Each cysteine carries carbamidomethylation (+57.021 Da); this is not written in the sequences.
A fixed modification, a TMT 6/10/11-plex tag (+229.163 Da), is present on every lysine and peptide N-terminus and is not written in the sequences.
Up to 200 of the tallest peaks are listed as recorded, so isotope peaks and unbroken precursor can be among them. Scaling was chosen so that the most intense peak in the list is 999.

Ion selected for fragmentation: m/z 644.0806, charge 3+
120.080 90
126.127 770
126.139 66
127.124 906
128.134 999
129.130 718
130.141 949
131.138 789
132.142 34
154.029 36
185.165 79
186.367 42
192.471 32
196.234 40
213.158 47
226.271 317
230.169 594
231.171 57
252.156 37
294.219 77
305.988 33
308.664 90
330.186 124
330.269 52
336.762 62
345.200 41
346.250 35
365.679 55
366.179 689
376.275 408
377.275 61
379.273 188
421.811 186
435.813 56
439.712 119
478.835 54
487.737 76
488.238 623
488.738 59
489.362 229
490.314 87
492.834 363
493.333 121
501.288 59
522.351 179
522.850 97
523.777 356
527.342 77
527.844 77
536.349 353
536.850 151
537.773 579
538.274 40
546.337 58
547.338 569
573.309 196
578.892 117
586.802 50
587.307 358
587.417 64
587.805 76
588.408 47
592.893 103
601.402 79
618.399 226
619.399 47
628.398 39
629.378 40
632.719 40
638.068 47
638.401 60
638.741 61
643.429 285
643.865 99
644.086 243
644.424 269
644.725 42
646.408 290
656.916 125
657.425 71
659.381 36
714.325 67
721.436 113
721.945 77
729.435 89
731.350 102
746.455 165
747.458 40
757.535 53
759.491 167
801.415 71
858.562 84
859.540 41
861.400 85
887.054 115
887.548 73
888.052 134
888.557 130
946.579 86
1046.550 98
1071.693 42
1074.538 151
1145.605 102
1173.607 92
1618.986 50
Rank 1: KLGINSLQELK (prob. 99%)
Chemical formula: C79[13C]12H159N18[15N]3O23
Calculated monoisotopic mass: 1929.2231 Da
Error: -1.6 ppm
Intensity explained: 53%
Cleavages seen: 9 of 10
Source protein: Tumor protein D52 (TPD52, P55327)
Fragment ions: 126.127 is tag reporter, 127.124 is tag reporter, 128.134 is tag reporter, 129.130 is tag reporter, 130.141 is tag reporter, 131.138 is tag reporter, 132.142 is tag reporter M+1, 230.169 is cleaved tag, 231.171 is cleaved tag M+1, 294.219 is b1^2, 376.275 is y1, 377.275 is y1 M+1, 379.273 is b3^2, 435.813 is b4^2, 489.362 is y2, 492.834 is b5^2, 493.333 is b5^2 M+1, 527.342 is b6-H2O^2, 527.844 is b6-NH3^2, 536.349 is b6^2, 536.850 is b6^2 M+1, 587.417 is b1, 592.893 is b7^2, 618.399 is y3, 619.399 is y3 M+1, 638.068 is precursor-H2O^3, 638.401 is precursor-H2O^3 M+1, 644.086 is precursor^3, 644.424 is precursor^3 M+1, 656.916 is b8^2, 721.436 is b9^2, 729.435 is y4-NH3, 746.455 is y4, 747.458 is y4 M+1, 757.535 is b3, 859.540 is y5, 946.579 is y6, 1071.693 is b6

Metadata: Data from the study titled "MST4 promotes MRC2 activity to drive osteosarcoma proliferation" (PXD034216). Biological source: Homo sapiens. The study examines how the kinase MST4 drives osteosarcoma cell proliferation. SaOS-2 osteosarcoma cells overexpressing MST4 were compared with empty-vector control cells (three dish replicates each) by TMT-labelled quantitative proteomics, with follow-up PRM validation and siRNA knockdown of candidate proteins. Sample conditions: strain: SaOS-2; material: osteosarcoma cells; tmt mix: MST4 overexpression and empty vector control, three replicates each. Protease for the digest: trypsin. Instrument and fragmentation method: Orbitrap Fusion, HCD.